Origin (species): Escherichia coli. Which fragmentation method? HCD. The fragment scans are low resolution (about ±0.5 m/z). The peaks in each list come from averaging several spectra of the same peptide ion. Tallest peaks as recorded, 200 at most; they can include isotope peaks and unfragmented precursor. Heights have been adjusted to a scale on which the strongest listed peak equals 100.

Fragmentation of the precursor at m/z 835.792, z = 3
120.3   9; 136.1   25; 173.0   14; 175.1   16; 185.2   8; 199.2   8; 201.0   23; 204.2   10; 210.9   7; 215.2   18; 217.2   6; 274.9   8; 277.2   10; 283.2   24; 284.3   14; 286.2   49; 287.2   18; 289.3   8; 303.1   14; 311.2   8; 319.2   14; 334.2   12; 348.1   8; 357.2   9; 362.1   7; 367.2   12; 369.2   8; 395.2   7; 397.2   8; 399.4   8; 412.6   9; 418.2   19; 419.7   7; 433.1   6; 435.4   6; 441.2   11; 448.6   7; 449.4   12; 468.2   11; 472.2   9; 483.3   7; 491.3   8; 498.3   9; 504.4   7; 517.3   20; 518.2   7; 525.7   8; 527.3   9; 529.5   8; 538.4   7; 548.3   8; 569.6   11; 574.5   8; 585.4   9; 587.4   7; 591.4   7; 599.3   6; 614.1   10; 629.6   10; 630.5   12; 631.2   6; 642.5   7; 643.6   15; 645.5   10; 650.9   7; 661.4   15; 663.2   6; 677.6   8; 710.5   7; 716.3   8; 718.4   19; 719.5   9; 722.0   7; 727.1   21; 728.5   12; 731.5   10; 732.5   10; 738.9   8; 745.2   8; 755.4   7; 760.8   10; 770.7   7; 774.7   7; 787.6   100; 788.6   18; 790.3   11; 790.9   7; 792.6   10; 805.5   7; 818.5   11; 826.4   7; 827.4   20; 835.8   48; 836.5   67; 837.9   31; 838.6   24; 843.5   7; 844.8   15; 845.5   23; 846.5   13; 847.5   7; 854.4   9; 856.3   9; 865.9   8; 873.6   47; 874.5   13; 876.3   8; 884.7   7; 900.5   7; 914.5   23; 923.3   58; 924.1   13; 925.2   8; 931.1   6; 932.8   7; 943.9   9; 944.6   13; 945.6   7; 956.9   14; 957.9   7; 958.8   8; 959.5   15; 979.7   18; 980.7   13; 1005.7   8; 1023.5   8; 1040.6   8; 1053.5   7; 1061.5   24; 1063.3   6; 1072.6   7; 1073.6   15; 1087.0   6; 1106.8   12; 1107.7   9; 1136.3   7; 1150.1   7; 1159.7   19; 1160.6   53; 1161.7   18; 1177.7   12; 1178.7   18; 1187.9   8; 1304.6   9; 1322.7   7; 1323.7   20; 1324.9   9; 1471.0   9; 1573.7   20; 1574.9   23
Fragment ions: 175.1 [y1], 311.2 [y5++], 718.4 [y6], 959.5 [y8], 1106.8 [y9], 1177.7 [y10], 710.5 [y12++], 738.9 [y13++], 1573.7 [y14], 787.6 [y14++], 837.9 [y15++], 873.6 [y16++], 923.3 [y17++], 979.7 [y18++], 1061.5 [y19++], 215.2 [b2], 286.2 [b3], 548.3 [b5], 661.4 [b6], 472.2 [y4-H2O], 1159.7 [y10-H2O], 1160.6 [y10-NH3], 367.2 [b4-H2O], 120.3 [immonium F], 136.1 [immonium Y], 719.5 [y6 iso1], 1107.7 [y9 iso1], 1161.7 [y10-NH3 iso1], 1574.9 [y14 iso1]
First choice: VDAVYIVATPGEIAFIKPMIAMR (99%)
Modified residues: none | Monoisotopic mass: 2504.3535 Da | Matched intensity: 34% | Cleavages seen: 16 of 22 | From protein: Penicillin-binding protein activator LpoA (lpoA, P45464) | Residues: 535-557 | Protein's organism: Escherichia coli